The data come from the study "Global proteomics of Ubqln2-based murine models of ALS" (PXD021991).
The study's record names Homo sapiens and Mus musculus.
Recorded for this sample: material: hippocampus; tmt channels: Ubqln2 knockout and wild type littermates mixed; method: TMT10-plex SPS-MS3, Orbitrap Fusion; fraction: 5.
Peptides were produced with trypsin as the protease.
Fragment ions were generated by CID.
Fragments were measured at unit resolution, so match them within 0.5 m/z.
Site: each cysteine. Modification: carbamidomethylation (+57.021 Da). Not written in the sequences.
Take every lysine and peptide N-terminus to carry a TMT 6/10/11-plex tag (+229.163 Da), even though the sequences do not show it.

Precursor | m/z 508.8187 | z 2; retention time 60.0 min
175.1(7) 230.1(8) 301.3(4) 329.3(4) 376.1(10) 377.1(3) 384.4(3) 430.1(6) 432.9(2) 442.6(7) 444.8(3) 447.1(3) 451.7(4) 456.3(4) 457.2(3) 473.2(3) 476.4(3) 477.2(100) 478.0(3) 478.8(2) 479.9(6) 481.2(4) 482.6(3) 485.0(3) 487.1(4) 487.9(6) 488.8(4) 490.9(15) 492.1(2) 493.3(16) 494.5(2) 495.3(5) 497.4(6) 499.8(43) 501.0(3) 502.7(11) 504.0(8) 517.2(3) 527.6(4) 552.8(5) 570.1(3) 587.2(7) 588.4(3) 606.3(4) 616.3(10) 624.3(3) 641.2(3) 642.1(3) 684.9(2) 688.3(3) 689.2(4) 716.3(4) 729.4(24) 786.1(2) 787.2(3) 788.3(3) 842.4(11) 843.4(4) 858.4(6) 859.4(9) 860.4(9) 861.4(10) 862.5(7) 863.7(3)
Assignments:
- 175.1: y1 +R
- 716.3: y6
- 301.3: b1 +A
- 517.2: b3 +ES
- 616.3: b4 +V
- 729.4: b5 +L
- 842.4: b6 +L
- 499.8: prec-H2O²⁺
- 843.4: b6 13C
Peptide: AESVLLR
Confidence: 95%
PTMs: only the fixed ones | Formula: C42[13C]4H82N11[15N]O13 | Monoisotopic mass: 1015.6229 Da | Error: -0.0 ppm | Cleavages seen: 5 of 6 | Source protein: DNA polymerase delta catalytic subunit (Pold1, P52431) | Protein positions: 977-983 | Protein's organism: Mus musculus